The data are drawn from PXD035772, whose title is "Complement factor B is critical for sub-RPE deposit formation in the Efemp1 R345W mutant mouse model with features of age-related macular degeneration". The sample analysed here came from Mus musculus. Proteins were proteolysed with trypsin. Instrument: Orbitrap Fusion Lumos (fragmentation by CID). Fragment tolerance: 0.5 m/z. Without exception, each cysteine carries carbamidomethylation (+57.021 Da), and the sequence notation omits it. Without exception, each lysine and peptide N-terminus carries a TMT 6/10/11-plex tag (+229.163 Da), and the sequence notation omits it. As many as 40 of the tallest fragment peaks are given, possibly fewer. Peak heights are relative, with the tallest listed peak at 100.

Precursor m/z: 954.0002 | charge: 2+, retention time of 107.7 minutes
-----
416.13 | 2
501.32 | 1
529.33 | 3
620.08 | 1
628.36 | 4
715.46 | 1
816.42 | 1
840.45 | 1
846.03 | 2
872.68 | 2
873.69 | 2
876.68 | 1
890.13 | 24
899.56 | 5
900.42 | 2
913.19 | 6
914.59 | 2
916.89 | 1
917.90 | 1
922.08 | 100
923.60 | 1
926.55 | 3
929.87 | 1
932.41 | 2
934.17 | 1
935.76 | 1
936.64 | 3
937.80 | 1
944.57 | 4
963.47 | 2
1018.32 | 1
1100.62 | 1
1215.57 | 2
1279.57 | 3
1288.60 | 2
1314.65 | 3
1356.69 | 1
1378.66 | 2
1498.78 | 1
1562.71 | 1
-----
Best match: DAIVSTQPAM(ox)M(ox)VNLR (0.90)
PTMs: oxidation on M10 and oxidation on M11; Formula: C77[13C]4H140N21[15N]O26S2; Monoisotopic mass: 1905.9855 Da; Error: +0.2 ppm; Matched intensity: 10%; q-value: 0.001; Residues the ladder does not order: D1-A2, S5-T6, P8-R15
Matched peaks:
- 944.57: b7
- 628.36: b4
- 529.33: b3
- 1279.57: y11
- 926.55: b7-18
- 416.13: b2
- 816.42: b6